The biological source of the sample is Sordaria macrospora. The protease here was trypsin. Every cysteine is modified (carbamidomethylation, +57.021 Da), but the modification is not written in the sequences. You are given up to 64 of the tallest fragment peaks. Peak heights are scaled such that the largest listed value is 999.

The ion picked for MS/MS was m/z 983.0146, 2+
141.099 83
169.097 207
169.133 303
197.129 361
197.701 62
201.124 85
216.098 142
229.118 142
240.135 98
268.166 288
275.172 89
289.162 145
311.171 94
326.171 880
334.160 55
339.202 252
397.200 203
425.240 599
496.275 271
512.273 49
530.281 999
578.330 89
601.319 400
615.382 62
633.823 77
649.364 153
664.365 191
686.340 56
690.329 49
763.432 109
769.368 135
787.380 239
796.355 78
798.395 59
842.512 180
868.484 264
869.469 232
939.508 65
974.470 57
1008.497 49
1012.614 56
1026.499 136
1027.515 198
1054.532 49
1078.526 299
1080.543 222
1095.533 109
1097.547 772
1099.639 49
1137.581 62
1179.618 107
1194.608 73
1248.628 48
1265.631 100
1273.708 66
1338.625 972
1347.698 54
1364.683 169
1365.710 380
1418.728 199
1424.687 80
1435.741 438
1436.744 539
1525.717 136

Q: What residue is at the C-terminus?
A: S, that is, serine.

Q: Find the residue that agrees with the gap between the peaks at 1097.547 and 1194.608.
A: The gap amounts to 97.061; the matching residue is proline (P) at residue mass 97.053.

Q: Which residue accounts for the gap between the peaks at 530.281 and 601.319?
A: Gap of 71.038 observed, consistent with residue mass 71.037 for alanine (A).

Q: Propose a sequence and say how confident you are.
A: EVAKEETPAAAPAVAPVEVS
Estimated confidence: confident

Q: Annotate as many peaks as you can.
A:
m/z 201.124: a2
m/z 229.118: b2
m/z 240.135: internal-PAA
m/z 268.166: internal-PAV
m/z 311.171: internal-PAAA
m/z 326.171: internal-PVE
m/z 334.160: y3
m/z 339.202: internal-APAV
m/z 425.240: internal-PVEV
m/z 512.273: y5-H2O
m/z 530.281: y5
m/z 601.319: y6
m/z 686.340: b6
m/z 769.368: b7-H2O
m/z 787.380: b7
m/z 868.484: y9
m/z 939.508: y10
m/z 1008.497: b10-H2O
m/z 1026.499: b10
m/z 1097.547: b11
m/z 1194.608: b12
m/z 1248.628: b13-NH3
m/z 1265.631: b13
m/z 1347.698: b14-NH3
m/z 1364.683: b14
m/z 1418.728: b15-NH3
m/z 1435.741: b15
m/z 1436.744: b15 13C